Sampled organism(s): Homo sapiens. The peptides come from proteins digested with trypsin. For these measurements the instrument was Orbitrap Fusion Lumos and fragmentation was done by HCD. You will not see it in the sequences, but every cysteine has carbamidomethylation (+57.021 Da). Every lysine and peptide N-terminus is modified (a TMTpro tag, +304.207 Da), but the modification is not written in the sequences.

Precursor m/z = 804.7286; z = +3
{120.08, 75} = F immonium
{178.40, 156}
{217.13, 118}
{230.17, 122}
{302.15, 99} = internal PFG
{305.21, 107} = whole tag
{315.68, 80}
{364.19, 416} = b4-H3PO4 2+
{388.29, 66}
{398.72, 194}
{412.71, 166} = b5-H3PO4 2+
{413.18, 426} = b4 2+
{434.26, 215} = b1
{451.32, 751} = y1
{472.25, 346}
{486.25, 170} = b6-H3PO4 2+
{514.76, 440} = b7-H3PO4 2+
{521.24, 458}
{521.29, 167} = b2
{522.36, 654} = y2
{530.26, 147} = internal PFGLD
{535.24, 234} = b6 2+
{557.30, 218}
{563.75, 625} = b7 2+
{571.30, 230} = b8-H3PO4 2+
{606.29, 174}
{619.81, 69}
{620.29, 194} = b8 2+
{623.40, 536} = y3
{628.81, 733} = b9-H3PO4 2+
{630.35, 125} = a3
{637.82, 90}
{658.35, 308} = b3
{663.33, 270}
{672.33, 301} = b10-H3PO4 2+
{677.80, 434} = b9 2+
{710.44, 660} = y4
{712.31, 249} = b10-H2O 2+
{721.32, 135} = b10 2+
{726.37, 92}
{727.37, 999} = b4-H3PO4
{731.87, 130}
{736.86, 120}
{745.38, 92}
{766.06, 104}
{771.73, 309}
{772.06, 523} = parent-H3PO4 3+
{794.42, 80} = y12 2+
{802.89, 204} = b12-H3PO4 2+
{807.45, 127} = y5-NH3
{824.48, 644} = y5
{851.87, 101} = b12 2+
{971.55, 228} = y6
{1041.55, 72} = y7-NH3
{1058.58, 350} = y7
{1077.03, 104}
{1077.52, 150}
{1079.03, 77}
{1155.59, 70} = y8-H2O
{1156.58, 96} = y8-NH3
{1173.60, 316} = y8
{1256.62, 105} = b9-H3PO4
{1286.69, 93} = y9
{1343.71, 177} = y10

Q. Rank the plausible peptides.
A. ESHS[+79.9663]PFGLDSFNSTAK - secure, 99%

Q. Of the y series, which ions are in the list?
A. y1, y2, y3, y4, y5, y6, y7, y8, y9, y10 and y12.

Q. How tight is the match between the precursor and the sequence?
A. The expected m/z is 804.7291, making the error -0.7 ppm.

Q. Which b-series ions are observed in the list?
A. b1, b2, b3, b4, b6, b7, b8, b9, b10 and b12.

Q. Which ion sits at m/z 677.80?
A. m/z 677.80 is identified as b9 2+, representing the first 9 residues (ESHSPFGLD), charge 2+.